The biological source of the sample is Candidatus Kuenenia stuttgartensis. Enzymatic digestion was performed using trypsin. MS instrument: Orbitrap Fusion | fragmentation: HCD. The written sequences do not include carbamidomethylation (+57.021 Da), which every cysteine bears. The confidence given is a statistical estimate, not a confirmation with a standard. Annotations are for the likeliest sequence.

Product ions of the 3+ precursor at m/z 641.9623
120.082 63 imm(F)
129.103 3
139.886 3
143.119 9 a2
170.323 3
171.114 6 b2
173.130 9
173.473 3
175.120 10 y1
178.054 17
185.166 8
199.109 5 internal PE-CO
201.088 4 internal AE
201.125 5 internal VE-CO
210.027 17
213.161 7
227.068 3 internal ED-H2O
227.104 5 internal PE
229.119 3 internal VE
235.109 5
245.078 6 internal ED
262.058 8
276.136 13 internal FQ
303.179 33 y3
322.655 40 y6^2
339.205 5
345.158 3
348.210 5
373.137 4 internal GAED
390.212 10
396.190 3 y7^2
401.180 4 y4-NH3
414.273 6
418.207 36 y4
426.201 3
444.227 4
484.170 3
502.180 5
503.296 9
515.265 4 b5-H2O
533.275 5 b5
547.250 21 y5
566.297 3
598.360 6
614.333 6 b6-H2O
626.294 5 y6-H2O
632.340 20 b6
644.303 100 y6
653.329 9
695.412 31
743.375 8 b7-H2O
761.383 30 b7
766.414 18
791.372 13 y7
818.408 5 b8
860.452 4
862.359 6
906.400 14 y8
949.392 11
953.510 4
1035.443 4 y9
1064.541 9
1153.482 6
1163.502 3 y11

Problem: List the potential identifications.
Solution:
1. AVFQSVEGAEDFPEN[Deamidated]GAR (confidence 99%)

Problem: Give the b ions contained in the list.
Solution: b2, b5, b6, b7 and b8.